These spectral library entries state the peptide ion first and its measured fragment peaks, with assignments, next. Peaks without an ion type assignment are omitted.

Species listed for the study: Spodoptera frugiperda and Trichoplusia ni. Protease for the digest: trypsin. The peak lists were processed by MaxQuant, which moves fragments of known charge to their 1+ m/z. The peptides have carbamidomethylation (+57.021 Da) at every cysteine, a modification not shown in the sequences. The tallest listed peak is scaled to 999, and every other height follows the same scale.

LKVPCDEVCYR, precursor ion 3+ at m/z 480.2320
133.044(90) "C(cam) immonium"
136.076(59) "Y immonium"
175.119(240) "y1"
230.096(57) "internal PC-CO"
242.187(155) "b2"
258.091(115) "internal PC"
323.242(30) "b3-H2O"
338.184(137) "y2"
341.254(149) "b3"
373.118(191) "internal PCD"
498.213(999) "y3"
502.164(131) "internal PCDE"
597.281(674) "y4"
601.233(36) "internal PCDEV"
708.318(227) "y5-H2O"
713.366(46) "b6"
726.324(224) "y5"
841.351(297) "y6"
1001.381(218) "y7"
1098.435(682) "y8"
Certainty: near certain, 99%

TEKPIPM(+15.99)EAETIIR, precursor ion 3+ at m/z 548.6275
175.120(214) "y1"
203.103(261) "a2"
231.098(196) "b2"
245.097(90) "internal PM(+15.99)"
288.204(66) "y2"
333.696(94) "b6(2+)"
339.240(211) "internal KPI"
374.140(123) "internal PM(+15.99)E"
471.738(66) "b8(2+)"
502.337(472) "y4"
551.311(72) "b5-H2O"
569.330(553) "b5"
631.378(999) "y5"
675.391(109) "y12-CH4SO(2+)"
702.416(601) "y6"
707.397(67) "y12(2+)"
831.458(648) "y7"
942.469(77) "b8"
978.483(105) "y8"
1011.550(287) "y9-CH4SO"
1075.545(808) "y9"
Certainty: near certain, 99%